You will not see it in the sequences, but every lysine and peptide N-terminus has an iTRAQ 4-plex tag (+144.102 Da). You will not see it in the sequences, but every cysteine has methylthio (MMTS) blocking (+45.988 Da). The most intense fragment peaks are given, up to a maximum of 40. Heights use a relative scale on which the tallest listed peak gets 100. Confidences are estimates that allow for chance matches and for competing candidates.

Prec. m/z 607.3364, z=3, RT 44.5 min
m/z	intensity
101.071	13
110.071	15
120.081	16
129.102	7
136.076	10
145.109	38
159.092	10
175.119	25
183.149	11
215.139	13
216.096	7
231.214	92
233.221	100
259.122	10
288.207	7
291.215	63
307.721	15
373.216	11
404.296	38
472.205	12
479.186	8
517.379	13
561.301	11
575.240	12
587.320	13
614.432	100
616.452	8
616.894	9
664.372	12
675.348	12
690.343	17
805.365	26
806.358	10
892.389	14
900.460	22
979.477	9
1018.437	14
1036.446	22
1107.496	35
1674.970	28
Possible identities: {"LDTSEDSSGAVPLLK": "99%"}
Precursor error: +3.0 ppm | Intensity explained: 47% | Bonds covered: 11 of 14 | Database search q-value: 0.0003 | Order taken from the database: L1-D2, T3-S4, S8-G9
Ion assignments: y4 = 614.432; y1 = 291.215; tag ion = 145.109; y2 = 404.296; b10 = 1107.496; b6 = 805.365; b9 = 1036.446; b5 = 690.343; y4++ = 307.721; b9-H2O = 1018.437; b7 = 892.389; y3 = 517.379; b4 = 561.301; b2 = 373.216; int. SGA = 216.096

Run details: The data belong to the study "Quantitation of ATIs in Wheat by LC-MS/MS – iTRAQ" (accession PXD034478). Species listed for the study: Triticum aestivum and Triticum turgidum subsp. durum. Experimental condition: material: wholemeal flour (grain); extract: total extractable protein (50% 1-propanol, Tris-HCl, DTT), tryptic peptides; itraq mix: control cultivar (114, 116) and ATI-silenced line (115, 117). Digestion: trypsin. Instrument: Q Exactive HF.